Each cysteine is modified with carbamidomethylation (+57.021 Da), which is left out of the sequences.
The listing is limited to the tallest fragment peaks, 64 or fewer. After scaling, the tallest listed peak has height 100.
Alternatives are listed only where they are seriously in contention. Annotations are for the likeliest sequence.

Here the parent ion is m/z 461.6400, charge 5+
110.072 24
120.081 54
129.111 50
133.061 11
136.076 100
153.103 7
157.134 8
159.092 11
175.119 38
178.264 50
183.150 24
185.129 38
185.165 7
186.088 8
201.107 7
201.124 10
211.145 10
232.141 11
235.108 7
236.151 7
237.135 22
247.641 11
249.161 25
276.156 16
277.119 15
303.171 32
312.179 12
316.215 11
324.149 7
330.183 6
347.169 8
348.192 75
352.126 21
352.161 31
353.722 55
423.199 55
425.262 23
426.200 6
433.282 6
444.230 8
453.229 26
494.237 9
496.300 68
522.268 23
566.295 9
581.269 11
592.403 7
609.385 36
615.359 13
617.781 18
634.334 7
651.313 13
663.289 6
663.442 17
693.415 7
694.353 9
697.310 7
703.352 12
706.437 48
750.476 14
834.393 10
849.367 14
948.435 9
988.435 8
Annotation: y1 = 175.119 | y2 = 312.179 | y3 = 425.262 | y4 = 496.300 | y5 = 609.385 | y6 = 706.437 | y6(2+) = 353.722 | y6(3+) = 236.151 | b2 = 237.135 | b3 = 352.161 | b4 = 423.199 | b5 = 522.268 | b6 = 651.313 | LA-CO internal = 157.134 | PL-CO internal = 183.150 | LA internal = 185.129 | PL internal = 211.145 | YA internal = 235.108 | WH internal = 324.149 | imm. H = 110.072 | imm. Y = 136.076 | imm. W = 159.092
Peptide call: VHDAVEVWHYYAGAPLALHR (99%)
Formula: C108H154N30O27
Monoisotopic mass: 2303.1600 Da
Precursor mass error: +1.6 ppm
Bond coverage: 11 of 19
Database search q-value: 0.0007
Protein: Hypothetical conserved protein (RHE_CH03813, Q2K3M5)
Organism: Rhizobium etli
Precursor neutral mass: 2303.164 Da

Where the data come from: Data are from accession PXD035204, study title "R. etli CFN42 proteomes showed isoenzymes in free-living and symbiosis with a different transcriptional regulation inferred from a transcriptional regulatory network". The sample comes from Rhizobium etli CFN 42. The proteins were cleaved with trypsin. Acquired on LTQ with HCD.